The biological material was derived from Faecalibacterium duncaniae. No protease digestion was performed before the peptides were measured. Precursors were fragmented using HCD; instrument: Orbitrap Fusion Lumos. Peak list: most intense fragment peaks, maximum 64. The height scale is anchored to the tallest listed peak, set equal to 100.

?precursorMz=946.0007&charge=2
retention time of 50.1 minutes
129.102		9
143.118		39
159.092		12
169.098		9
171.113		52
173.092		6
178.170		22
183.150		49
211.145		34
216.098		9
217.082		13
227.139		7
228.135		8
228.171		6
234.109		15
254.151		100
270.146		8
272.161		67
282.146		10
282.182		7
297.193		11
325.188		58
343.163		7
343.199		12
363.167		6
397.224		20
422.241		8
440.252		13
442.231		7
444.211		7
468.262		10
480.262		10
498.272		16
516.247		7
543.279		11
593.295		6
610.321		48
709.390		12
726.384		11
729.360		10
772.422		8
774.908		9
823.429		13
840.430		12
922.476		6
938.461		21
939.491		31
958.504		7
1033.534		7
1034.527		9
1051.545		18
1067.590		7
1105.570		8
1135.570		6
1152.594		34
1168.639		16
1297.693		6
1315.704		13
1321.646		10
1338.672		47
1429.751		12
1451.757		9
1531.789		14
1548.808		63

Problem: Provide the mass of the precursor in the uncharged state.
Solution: Applying (m/z − 1.00728) × 2 yields 1889.987 Da.

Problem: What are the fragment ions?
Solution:
y2+: 234.109
y5+: 610.321
y6+: 709.390
y7+: 823.429
y8+: 938.461
y9+: 1051.545
y10+: 1152.594
y11+: 1338.672
y12+: 1451.757
y12++: 726.384
y13+: 1548.808
y13++: 774.908
b2+: 171.113
b3+: 272.161
b4+: 343.199
b5+: 440.252
y2-H2O+: 216.098
y2-NH3+: 217.082
y3-H2O+: 363.167
y5-NH3+: 593.295
y9-H2O+: 1033.534
y9-NH3+: 1034.527
y10-NH3+: 1135.570
y11-NH3+: 1321.646
y13-NH3+: 1531.789
b3-H2O+: 254.151
b4-H2O+: 325.188
b5-H2O+: 422.241
a2+: 143.118
internal-AP: 169.098
internal-TA: 173.092
internal-PI-CO: 183.150
internal-PI: 211.145
internal-VK: 228.171
internal-TAP: 270.146
internal-API: 282.182
internal-LDN: 343.163
internal-PIW: 397.224
internal-LDNV: 442.231
internal-TLDN: 444.211
internal-APIW: 468.262
internal-PIWT: 498.272
internal-WTLD: 516.247
immonium W: 159.092

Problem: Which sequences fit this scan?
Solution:
1) AVTAPIWTLDNVKTFNT: confident, 99%

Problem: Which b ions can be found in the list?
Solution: b2, b3, b4 and b5.